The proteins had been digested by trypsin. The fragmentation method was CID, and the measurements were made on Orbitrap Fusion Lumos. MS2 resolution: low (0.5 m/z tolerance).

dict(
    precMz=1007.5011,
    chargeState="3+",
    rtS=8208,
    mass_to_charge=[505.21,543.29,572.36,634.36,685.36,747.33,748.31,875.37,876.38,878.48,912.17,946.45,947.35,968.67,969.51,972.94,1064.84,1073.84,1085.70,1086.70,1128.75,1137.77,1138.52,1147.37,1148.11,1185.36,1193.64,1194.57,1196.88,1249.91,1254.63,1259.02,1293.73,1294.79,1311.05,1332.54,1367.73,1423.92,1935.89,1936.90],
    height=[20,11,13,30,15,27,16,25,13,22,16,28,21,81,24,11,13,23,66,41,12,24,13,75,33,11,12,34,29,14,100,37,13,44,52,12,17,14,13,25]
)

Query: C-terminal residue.
Arginine, symbol R.

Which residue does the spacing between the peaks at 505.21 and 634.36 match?
The gap equals 129.15 and corresponds to glutamate (E), which has a residue mass of 129.04.

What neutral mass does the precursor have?
With 1.00728 as the proton mass, (m/z − 1.00728) × 3 = 3019.481 Da.

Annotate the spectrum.
505.21  y4+
634.36  y5+
747.33  y6+
875.37  y7+
946.45  y8+
1935.89  y16+
968.67  y16++
1147.37  y17++
1196.88  y18++
1311.05  y20++
1085.70  b8+
543.29  b8++
685.36  b10++
972.94  b15++
1073.84  b17++
1137.77  b18++
1194.57  b19++
1259.02  b20++
1128.75  b18-H2O++
1064.84  b17-H2O++ or b17-NH3++
1138.52  y17-NH3++ or y17-H2O++
1249.91  b20-H2O++ or b20-NH3++
1423.92  y22++ or b23++
748.31  y6+ isotope
876.38  y7+ isotope
947.35  y8+ isotope
1086.70  b8+ isotope

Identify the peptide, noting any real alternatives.
SSILLDVK[+229.1629]PWDDETDMAQLEAC[+57.0215]VR - 0.99

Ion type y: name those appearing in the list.
y4, y5, y6, y7, y8, y16, y17, y18 and y20.

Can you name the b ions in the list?
b8, b10, b15, b17, b18, b19 and b20.